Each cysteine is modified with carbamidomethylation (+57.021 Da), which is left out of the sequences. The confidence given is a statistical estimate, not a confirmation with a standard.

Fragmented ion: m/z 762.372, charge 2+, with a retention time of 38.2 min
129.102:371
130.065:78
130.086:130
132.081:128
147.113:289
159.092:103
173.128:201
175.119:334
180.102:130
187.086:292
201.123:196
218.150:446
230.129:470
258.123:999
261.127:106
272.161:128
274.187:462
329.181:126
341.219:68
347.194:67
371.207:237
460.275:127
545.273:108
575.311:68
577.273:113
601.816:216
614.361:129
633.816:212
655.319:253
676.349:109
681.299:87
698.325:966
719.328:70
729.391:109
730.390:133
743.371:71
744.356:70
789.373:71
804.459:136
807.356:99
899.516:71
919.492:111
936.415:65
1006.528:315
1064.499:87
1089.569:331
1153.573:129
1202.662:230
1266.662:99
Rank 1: AWLM(+15.99)SDKTDLEAK (confidence 99%)
Modified residues: oxidation on M4
Residues whose order the peaks leave open: A1-W2, M4-K7, T8-D9
Identified fragments:
129.102,y1-H2O
130.086,y1-NH3
147.113,y1
159.092,imm W
201.123,y2-NH3
218.150,y2
230.129,a2
258.123,b2
329.181,y3-H2O
347.194,y3
371.207,b3
460.275,y4
545.273,y10-CH4SO 2+
577.273,y10 2+
601.816,y11-CH4SO 2+
633.816,y11 2+
676.349,y6

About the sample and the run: organism=Homo sapiens. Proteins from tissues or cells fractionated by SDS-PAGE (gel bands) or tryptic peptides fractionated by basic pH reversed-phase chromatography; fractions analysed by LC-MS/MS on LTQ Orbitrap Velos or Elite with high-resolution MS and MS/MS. Proteolysis: trypsin. Fragment ions were generated by HCD.